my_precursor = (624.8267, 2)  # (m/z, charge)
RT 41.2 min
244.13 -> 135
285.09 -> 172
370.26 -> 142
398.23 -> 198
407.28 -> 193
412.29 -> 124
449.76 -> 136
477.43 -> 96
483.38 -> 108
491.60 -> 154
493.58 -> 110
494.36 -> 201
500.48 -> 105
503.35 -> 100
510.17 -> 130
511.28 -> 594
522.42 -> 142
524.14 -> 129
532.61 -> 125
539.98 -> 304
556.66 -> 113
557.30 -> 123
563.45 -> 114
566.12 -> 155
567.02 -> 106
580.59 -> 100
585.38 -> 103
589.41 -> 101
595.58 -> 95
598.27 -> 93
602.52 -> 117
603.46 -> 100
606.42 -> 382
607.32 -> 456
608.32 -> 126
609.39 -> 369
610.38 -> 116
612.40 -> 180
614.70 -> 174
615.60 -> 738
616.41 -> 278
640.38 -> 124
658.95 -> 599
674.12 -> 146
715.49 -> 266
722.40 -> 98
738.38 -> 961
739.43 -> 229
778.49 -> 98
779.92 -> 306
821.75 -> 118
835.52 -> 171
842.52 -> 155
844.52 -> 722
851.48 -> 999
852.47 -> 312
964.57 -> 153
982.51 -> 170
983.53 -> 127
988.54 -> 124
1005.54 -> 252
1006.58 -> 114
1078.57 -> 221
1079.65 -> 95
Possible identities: {"VANLLESDYPK": "99%"}
Mods: none
Calculated mass: 1247.6398 Da
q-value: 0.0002
Measured neutral mass: 1247.639 Da
Ion assignments: [(244.13, "y2"), (285.09, "b3"), (370.26, "a4"), (398.23, "b4"), (407.28, "y3"), (494.36, "b5-NH3"), (511.28, "b5"), (522.42, "y4"), (539.98, "y9²⁺"), (609.39, "y5"), (610.38, "y5+i"), (615.60, "precursor-H2O²⁺"), (640.38, "b6"), (738.38, "y6"), (739.43, "y6+i"), (842.52, "b8"), (851.48, "y7"), (852.47, "y7+i"), (964.57, "y8"), (988.54, "b9-NH3"), (1005.54, "b9"), (1006.58, "b9+i"), (1078.57, "y9"), (1079.65, "y9+i")]

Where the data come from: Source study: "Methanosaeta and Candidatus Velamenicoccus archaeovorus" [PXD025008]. Recorded for this sample: run type: fraction series; organism: Methanosaeta and Candidatus Velamenicoccus archaeovorus (enrichment culture); material: cells; medium: methanogenic medium with limonene as carbon source; extract: 10 000 S pellet (10kS cells); fraction: gel slice 02. Proteins were cut into peptides with trypsin. Fragmentation was carried out by CID, with LTQ Orbitrap Velos as the instrument. Fragment m/z values are accurate only to about 0.5.